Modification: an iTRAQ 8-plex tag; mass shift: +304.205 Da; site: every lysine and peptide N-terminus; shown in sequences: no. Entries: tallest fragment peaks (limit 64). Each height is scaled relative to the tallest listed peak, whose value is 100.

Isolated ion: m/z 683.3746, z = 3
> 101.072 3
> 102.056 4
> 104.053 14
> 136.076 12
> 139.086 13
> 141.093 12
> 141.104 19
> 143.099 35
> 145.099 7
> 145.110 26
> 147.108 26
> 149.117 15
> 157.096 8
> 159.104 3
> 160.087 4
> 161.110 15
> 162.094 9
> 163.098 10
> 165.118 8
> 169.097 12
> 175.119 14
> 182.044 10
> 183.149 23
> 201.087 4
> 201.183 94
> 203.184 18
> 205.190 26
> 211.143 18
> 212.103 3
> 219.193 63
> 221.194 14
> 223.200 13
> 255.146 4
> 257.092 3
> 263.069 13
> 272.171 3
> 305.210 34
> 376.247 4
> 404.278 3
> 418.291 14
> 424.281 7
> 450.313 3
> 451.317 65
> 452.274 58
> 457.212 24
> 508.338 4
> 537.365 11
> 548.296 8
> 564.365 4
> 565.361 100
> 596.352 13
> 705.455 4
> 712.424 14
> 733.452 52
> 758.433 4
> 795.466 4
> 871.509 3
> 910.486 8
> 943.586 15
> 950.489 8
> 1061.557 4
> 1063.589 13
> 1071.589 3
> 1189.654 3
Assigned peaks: 451.317 is y(1); 712.424 is y(3); 452.274 is b(1); 565.361 is b(2); 733.452 is b(4); 943.586 is b(6); 1189.654 is b(8); 795.466 is y(4)-CH4SO; 910.486 is y(5)-CH4SO; 424.281 is a(1); 537.365 is a(2); 705.455 is a(4); 457.212 is PLMD internal; 104.053 is imm(M); 305.210 is tag ion
Best candidate: FIPAPLMDM[Oxidation]FNK
Confidence: 85%
Lower-ranked matches: FIPAPLM[Oxidation]DMFNK (confidence 10%)
These differ only in where the modification sits.
Elemental formula: C81[13C]14H150N20[15N]2O23S2; Mass error: -3.7 ppm; Intensity explained: 39%; Bond coverage: 7 of 11; Precursor neutral mass: 2047.102 Da; Order not fixed by the main ion series: P3-A4, P5-L6, M7-D8, F10-N11

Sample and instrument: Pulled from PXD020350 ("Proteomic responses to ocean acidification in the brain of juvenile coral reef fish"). Biological source: Acanthochromis polyacanthus. Recorded for this sample: material: whole brain; time: juvenile, 5 weeks old; extract: protein, tryptic peptides, SCX fractionated; mixed channels: control and elevated CO2 (short-term, long-term, inter-generational) for sensitive and tolerant parental phenotypes. The peptides result from digestion with trypsin. Instrument used: Q Exactive HF.